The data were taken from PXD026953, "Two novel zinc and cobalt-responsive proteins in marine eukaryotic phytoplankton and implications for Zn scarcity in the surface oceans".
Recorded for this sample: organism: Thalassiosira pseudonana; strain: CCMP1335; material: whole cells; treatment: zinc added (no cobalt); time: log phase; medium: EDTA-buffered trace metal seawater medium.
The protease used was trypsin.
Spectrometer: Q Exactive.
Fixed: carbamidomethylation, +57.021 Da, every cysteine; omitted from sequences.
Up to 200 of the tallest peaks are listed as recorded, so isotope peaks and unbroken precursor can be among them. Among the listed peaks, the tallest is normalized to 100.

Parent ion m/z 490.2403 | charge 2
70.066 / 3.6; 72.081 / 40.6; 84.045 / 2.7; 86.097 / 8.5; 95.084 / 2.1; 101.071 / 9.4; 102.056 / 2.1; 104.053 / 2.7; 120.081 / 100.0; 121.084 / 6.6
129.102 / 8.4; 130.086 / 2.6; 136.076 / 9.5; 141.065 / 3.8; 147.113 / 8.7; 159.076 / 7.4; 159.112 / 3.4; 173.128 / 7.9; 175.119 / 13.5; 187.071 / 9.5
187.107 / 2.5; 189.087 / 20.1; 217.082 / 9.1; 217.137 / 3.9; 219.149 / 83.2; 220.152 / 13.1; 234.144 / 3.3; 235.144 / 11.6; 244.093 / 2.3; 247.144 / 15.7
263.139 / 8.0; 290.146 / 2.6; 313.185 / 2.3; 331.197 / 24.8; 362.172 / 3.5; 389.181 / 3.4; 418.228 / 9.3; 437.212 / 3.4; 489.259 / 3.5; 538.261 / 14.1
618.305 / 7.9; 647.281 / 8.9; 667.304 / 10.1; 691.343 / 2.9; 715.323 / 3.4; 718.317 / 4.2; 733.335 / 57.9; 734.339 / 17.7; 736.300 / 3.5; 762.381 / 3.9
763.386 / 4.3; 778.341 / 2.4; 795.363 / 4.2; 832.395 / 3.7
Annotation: {"147.113": "y1+ +K", "234.144": "y2+ +S", "331.197": "y3+ +P", "418.228": "y4+ +S", "618.305": "y6+ +EA", "733.335": "y7+ +D", "832.395": "y8+ +V", "247.144": "b2+ +FV", "362.172": "b3+ +D", "129.102": "y1-H2O+", "130.086": "y1-NH3+", "313.185": "y3-H2O+", "715.323": "y7-H2O+", "219.149": "a2+", "141.065": "int(AS-H2O)", "159.076": "int(AS)", "70.066": "immonium P", "72.081": "immonium V", "84.045": "immonium E-H2O", "102.056": "immonium E", "120.081": "immonium F", "121.084": "immonium F 13C", "220.152": "a2+ 13C", "734.339": "y7+ 13C"}
Putative peptide: FVDEASPSK (0.99)
PTMs: none; Chemical formula: C43H66N10O16; Monoisotopic mass: 978.4658 Da; Mass error: +0.2 ppm; Measured neutral mass: 978.466 Da; Residues whose order the peaks leave open: E4-A5